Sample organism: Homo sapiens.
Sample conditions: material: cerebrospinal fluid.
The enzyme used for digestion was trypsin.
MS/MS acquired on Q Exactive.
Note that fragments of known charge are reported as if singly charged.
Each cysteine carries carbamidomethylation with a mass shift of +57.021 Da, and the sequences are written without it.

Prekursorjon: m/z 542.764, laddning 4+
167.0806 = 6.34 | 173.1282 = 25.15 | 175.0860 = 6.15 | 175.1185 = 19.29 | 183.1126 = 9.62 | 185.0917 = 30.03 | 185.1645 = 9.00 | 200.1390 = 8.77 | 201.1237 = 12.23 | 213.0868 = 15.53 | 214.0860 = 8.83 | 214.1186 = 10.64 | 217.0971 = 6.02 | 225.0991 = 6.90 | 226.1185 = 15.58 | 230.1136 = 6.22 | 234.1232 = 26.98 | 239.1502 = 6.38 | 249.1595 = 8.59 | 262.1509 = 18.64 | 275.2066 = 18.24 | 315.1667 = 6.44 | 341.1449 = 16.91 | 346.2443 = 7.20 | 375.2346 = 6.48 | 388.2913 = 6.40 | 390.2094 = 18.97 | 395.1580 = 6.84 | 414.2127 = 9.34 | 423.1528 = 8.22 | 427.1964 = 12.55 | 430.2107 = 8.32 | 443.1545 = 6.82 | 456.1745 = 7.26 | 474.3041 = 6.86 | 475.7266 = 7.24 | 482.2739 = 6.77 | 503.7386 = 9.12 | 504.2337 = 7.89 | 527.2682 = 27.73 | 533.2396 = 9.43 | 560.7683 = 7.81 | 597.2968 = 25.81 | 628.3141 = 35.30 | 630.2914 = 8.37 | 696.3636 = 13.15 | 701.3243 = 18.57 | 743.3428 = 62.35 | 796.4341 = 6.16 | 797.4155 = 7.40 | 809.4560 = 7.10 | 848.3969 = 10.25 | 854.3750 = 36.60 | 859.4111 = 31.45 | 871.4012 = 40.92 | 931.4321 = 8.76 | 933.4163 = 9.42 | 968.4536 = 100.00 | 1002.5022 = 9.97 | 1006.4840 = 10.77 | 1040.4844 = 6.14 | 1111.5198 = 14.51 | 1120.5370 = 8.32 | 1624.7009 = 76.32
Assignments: 275.2066 = y2+ +KK | 346.2443 = y3+ +A | 859.4111 = y8+ | 430.2107 = y8++ | 1006.4840 = y9+ +F | 503.7386 = y9++ | 1120.5370 = y10+ +N | 560.7683 = y10++ | 414.2127 = b3+ +LYH | 630.2914 = b5+ +SE | 701.3243 = b6+ +A | 848.3969 = b7+ +F | 931.4321 = b8-H2O+ | 249.1595 = a2+
Likeliest peptide: LYHSEAFTVNFGD[Dehydrated]TEEAKK [long shot, 35%]; alternatively LYHSEAFTVNFGDTE[Dehydrated]EAKK [long shot, 20%]; alternatively LYHSEAFTVNFGDTEE[Dehydrated]AKK [long shot, 20%]; alternatively LYHSEAFTVNFGDT[Dehydrated]EEAKK [long shot, 10%]
The site of the modification is ambiguous.